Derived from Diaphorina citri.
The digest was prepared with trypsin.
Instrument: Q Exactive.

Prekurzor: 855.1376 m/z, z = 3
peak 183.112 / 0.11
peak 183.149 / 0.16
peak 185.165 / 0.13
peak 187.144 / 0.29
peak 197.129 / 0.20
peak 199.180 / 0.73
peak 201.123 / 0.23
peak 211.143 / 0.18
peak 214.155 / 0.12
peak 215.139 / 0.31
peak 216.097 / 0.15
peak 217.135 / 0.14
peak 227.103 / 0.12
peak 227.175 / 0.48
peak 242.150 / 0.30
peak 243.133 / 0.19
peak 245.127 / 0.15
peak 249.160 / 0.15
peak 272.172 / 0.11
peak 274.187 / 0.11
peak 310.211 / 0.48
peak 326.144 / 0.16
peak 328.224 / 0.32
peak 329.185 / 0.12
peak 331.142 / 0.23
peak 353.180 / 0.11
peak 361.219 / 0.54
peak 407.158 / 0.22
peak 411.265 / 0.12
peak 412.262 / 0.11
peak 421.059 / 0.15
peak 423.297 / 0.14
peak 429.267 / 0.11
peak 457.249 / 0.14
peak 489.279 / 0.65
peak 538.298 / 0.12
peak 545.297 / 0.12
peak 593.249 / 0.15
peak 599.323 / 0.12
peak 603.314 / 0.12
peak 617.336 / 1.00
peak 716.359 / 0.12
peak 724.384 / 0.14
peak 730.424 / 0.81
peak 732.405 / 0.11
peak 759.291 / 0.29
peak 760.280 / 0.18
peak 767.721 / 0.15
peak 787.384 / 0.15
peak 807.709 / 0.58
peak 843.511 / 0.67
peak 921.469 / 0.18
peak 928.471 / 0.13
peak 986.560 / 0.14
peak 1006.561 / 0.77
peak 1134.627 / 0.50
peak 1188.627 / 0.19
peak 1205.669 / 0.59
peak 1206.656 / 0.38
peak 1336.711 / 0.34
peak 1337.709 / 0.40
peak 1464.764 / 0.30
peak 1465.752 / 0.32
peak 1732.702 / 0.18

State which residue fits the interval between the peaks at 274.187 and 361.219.
The gap equals 87.032 and corresponds to serine (S), which has a residue mass of 87.032.

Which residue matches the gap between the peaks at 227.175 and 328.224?
The observed gap, 101.049, agrees with the residue mass of threonine (T), 101.048.

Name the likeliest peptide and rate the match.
{"IITITGTASQIQMAQYLLQQSVR": "99%"}

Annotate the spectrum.
617.336 y5, 730.424 y6, 1006.561 y8, 199.180 a2, 843.511 y7, 489.279 y4, 1205.669 y10, 361.219 y3, 1134.627 y9, 227.175 b2, 310.211 b3-H2O, 1337.709 y11 13C, 1336.711 y11, 328.224 b3, 215.139 internal IT, 1464.764 y12, 242.150 internal QI, 187.144 internal IT-CO, 331.142 internal QMA, 197.129 internal IT-H2O, 1188.627 y10-NH3, 216.097 internal SQ, 423.297 b4-H2O, 986.560 b10, 214.155 internal QI-CO, 329.185 internal SQI, 599.323 y5-H2O, 274.187 y2

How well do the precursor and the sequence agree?
The theoretical value, m/z 855.1353, yields a relative error of +2.7 ppm.